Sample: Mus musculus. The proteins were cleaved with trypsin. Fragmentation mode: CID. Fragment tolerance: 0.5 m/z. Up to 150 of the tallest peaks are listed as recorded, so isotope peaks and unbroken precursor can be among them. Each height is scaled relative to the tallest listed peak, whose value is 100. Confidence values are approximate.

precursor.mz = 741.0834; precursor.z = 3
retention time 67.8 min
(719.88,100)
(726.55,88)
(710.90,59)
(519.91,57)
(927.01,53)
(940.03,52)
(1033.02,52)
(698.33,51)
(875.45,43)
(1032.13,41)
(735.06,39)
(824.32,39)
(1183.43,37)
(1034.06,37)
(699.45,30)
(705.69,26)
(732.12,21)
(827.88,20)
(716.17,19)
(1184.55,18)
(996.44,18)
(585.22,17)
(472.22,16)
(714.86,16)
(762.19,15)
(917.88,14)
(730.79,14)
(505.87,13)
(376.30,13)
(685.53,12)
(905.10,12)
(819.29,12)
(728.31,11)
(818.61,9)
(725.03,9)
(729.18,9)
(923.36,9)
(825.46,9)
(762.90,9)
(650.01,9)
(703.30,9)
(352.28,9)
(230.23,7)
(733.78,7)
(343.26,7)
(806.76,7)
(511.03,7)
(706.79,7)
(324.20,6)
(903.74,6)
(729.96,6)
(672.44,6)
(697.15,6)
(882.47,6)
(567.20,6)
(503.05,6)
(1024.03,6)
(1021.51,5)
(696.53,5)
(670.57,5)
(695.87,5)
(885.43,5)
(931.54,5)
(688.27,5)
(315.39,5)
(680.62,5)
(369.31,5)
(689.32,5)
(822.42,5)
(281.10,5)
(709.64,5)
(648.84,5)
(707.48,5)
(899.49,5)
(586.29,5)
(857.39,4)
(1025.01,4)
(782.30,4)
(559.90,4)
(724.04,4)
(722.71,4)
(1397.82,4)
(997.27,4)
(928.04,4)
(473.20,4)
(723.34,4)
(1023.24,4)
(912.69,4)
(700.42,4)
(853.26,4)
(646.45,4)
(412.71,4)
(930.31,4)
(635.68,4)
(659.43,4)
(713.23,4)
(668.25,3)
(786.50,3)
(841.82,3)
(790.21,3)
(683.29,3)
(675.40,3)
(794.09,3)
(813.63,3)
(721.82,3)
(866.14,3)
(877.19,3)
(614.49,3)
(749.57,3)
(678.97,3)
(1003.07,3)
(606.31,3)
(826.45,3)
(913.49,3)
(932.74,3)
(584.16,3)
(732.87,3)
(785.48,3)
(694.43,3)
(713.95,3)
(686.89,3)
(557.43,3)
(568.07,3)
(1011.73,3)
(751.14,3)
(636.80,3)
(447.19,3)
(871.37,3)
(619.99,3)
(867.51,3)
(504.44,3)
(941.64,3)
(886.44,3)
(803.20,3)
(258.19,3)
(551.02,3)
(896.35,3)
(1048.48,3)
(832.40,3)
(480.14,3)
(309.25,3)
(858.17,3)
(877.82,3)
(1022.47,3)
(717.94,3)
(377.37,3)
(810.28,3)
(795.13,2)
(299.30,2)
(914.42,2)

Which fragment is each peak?
567.20 y5; 824.32 y7 +PC(cam); 923.36 y8 +V; 1183.43 y10 +PY; 762.19 y13²⁺ +PSR; 875.45 y15²⁺ +LL; 940.03 y16²⁺ +E; 472.22 b2 +(tmt)-IE; 585.22 b3 +L; 698.33 b4 +L; 882.47 b6 +PS; 519.91 b7²⁺ +R; 650.01 b9²⁺ +PY; 827.88 b12²⁺ +VPC(cam); 927.01 b14²⁺ +PT; 1021.51 b7-NH3; 917.88 b14-H2O²⁺; 735.06 precursor-H2O³⁺; 473.20 b2 M+1; 568.07 y5 M+1; 586.29 b3 M+1; 825.46 y7 M+1; 1022.47 b7-NH3 M+1; 1184.55 y10 M+1

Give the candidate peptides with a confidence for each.
(tmt)-IELLPSRPYVPC(cam)PTPPR
Confidence: very high, 99%

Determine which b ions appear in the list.
b2, b3, b4, b6, b7, b9, b12 and b14.

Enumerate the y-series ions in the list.
y5, y7, y8, y10, y13, y15 and y16.